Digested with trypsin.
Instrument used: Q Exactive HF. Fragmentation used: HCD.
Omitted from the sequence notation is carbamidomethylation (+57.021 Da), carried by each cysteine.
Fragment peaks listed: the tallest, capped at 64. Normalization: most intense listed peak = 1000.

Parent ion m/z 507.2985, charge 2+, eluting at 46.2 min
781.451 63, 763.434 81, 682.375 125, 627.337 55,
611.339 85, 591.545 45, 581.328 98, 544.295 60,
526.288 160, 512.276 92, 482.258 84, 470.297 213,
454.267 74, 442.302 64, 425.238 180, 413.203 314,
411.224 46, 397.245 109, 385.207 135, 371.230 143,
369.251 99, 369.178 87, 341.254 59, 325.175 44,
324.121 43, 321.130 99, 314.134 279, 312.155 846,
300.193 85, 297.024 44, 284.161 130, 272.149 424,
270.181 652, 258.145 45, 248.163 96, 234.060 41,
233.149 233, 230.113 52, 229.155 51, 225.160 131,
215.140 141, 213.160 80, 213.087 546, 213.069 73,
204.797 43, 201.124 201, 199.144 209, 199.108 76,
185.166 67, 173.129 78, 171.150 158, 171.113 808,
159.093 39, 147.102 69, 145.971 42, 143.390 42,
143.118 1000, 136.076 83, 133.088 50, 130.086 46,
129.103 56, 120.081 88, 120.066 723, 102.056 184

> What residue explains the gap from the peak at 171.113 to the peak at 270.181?
They sit 99.068 apart, and that matches valine (V) (residue mass 99.068).

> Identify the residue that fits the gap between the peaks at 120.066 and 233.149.
Between the peaks lies a gap of 113.083, matching leucine or isoleucine (L/I), for which the residue mass is 113.084.

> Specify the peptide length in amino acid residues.
Its length is 10 residues.

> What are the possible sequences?
#1 GIVVTPDVLT	99%

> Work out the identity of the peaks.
{"102.056": "y(1)-H2O", "120.066": "y(1)", "143.118": "a(2)", "171.113": "b(2)", "171.150": "internal VV-CO", "173.129": "internal VT-CO", "185.166": "internal IV-CO", "199.108": "internal TP", "199.144": "internal VV", "201.124": "internal VT", "213.087": "internal PD", "213.160": "internal IV", "215.140": "y(2)-H2O", "233.149": "y(2)", "270.181": "b(3)", "300.193": "internal VVT", "312.155": "internal PDV", "314.134": "internal TPD", "341.254": "a(4)", "369.251": "b(4)", "397.245": "internal VVTP", "413.203": "internal VTPD", "425.238": "internal PDVL", "442.302": "a(5)", "470.297": "b(5)", "526.288": "y(5)-H2O", "544.295": "y(5)", "627.337": "y(6)-H2O", "682.375": "b(7)", "763.434": "b(8)-H2O", "781.451": "b(8)"}

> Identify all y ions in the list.
y1, y2 and y5.

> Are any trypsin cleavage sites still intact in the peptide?
Count: 0.

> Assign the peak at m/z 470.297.
The peak at m/z 470.297 is the ion b(5), which here means the first 5 residues (GIVVT), charge 1+.